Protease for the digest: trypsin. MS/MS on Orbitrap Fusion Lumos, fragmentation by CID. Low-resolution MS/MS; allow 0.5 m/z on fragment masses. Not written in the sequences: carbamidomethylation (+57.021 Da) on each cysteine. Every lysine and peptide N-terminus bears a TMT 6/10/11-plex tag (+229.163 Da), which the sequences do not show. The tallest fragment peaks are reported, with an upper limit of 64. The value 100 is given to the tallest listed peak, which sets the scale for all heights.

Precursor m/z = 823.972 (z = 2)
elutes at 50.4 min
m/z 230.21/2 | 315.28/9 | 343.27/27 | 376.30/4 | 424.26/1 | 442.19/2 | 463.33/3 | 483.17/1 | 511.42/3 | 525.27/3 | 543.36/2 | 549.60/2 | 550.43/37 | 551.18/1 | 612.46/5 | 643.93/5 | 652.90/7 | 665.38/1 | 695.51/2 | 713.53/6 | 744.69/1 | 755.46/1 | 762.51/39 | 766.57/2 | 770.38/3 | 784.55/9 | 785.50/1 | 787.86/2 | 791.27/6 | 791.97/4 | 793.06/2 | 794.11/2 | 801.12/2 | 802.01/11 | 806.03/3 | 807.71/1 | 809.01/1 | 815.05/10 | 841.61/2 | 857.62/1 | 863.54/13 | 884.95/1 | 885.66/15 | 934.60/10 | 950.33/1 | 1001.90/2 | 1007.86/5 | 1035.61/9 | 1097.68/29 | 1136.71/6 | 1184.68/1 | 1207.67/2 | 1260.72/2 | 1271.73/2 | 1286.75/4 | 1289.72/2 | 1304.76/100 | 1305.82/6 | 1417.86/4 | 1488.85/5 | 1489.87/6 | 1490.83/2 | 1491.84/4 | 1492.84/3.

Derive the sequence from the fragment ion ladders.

Precursor at m/z 823.972 and 2+, hence neutral mass 1645.929 Da.

y-ion ladder, read starting at the C-terminus, from H2O plus a proton (19.018):
y1 376.30: +357.28 = K(+229.16)
y2 463.33: +87.03 = S
y3 550.43: +87.10 = S
y5 762.51: +212.08 = a gap that could be D + P, or L/I + V
y6 863.54: +101.03 = T
y7 934.60: +71.06 = A
y8 1035.61: +101.01 = T
y9 1136.71: +101.10 = T
y10 1207.67: +70.96 = A
y11 1304.76: +97.09 = P
The whole peptide (MH+) lies 342.18 above the last y ion, matching L/I with the terminal +229.16

Series: b; read from: N-terminus; start: a proton (1.007):
b1 343.27: +342.26 = L/I with the terminal +229.16
b3 511.42: +168.15 = a gap that could be A + P
b4 612.46: +101.04 = T
b5 713.53: +101.07 = T
b6 784.55: +71.02 = A
b7 885.66: +101.11 = T
b9 1097.68: +212.02 = a gap that could be D + P, or L/I + V
b10 1184.68: +87.00 = S
b11 1271.73: +87.05 = S
Beyond the last b ion, up to the whole peptide (MH+, less water): 357.20 = K(+229.16)

Result: LPATTAT[212.02 Da]SSK, incomplete where a mass is shown. Each L may be isoleucine.

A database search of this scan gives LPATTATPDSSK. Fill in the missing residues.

PD accounts for the 212.02 gap (calc. 212.080).
Whole peptide: calculated 1645.929 Da, measured 1645.929.

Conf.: 99%
Annotation: 315.28 = a1, 343.27 = b1, 376.30 = y1, 463.33 = y2, 511.42 = b3, 550.43 = y3, 612.46 = b4, 643.93 = y11-H2O++, 652.90 = y11++, 695.51 = b5-H2O, 713.53 = b5, 762.51 = y5, 766.57 = b6-H2O, 784.55 = b6, 785.50 = b6 isotope, 815.05 = p-H2O++, 863.54 = y6, 885.66 = b7, 934.60 = y7, 1035.61 = y8, 1097.68 = b9, 1136.71 = y9, 1184.68 = b10, 1207.67 = y10, 1271.73 = b11, 1286.75 = y11-H2O, 1304.76 = y11, 1305.82 = y11 isotope